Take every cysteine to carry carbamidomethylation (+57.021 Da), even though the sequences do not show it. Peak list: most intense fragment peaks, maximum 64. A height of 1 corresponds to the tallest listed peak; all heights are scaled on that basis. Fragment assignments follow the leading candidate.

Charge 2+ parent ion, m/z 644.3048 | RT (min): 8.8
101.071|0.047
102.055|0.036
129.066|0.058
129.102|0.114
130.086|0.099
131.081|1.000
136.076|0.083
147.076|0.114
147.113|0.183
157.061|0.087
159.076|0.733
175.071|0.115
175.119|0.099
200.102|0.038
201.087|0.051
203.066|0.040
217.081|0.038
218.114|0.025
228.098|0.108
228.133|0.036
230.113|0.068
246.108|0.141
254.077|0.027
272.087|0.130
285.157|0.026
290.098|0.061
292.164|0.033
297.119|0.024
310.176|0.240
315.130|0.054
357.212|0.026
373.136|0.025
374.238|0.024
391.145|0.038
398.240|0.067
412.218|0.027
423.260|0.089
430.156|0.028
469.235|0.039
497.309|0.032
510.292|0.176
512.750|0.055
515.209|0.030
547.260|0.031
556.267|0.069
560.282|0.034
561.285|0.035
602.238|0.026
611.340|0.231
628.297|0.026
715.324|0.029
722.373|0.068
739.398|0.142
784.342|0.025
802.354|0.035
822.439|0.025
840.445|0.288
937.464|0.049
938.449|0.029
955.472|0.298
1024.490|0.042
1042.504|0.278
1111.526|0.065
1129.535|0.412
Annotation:
y1 +K 147.113
y2 +Y 310.176
y3 +L 423.260
y4 +S 510.292
y5 +T 611.340
y6 +Q 739.398
y7 +T 840.445
y8 +D 955.472
y9 +S 1042.504
y10 +S 1129.535
b2 +SA 159.076
b3 +S 246.108
y1-H2O 129.102
y1-NH3 130.086
y2-H2O 292.164
y6-NH3 722.373
y7-H2O 822.439
y7-NH3++ 412.218
y8-H2O 937.464
y8-NH3 938.449
y8-H2O++ 469.235
y9-H2O 1024.490
y9-H2O++ 512.750
y10-H2O 1111.526
y10-H2O++ 556.267
b3-H2O 228.098
b4-H2O 315.130
b5-H2O 430.156
a2 131.081
a3 218.114
SS-CO internal 147.076
SS-H2O internal 157.061
SS internal 175.071
SD internal 203.066
DT internal 217.081
TQ internal 230.113
SSD-H2O internal 272.087
SSD internal 290.098
SSDT internal 391.145
Q immonium 101.071
Y immonium 136.076
Best candidate: SASSDTQTSLYK
How sure: 99%
Modifications: none | Formula: C53H86N14O23 | Calculated mass: 1286.5990 Da | Mass error: -3.1 ppm | Matched intensity: 88% | Protein: Hydroxymethylglutaryl-CoA synthase, mitochondrial (HMGCS2, P54868) | Organism: Homo sapiens | Neutral mass: 1286.595 Da | Residues the ladder does not order: S1-A2

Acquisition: The sample derives from Homo sapiens. Conditions of this sample: method: Q Exactive, LC-MS/MS. The technique used to fragment the peptides was HCD.